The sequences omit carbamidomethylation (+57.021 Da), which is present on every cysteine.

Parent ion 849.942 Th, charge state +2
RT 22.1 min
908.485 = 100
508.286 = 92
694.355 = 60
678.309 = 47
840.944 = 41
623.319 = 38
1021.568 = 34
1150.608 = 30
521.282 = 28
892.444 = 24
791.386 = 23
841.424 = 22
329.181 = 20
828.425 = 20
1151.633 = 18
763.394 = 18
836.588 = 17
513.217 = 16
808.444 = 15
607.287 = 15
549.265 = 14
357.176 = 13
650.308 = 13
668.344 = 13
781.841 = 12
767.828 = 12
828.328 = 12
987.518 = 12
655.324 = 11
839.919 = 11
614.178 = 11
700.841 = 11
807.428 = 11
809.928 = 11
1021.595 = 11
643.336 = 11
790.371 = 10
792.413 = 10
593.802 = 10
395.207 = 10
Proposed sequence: KEAGYEITLADLYGR (confidence 0.99)
PTMs: none
Molecular formula: C76H119N19O25
Explained intensity: 66%
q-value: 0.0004
Stretches of unproven order: K1-A3, G4-Y5, Y13-R15
Labelled peaks: 329.181 = b3 | 395.207 = y3 | 508.286 = y4 | 549.265 = b5 | 623.319 = y5 | 678.309 = b6 | 694.355 = y6 | 763.394 = a7 | 791.386 = b7 | 807.428 = y7 | 840.944 = parent-H2O^2+ | 841.424 = parent-NH3^2+ | 892.444 = b8 | 908.485 = y8 | 987.518 = b9-H2O | 1021.568 = y9 | 1150.608 = y10

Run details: Species in the dataset: Pichia kudriavzevii and Pichia kluyveri. Recorded for this sample: material: cells from culture; treatment: mono-culture. Proteins were subjected to digestion with trypsin. The experiment used timsTOF Pro as its mass spectrometer.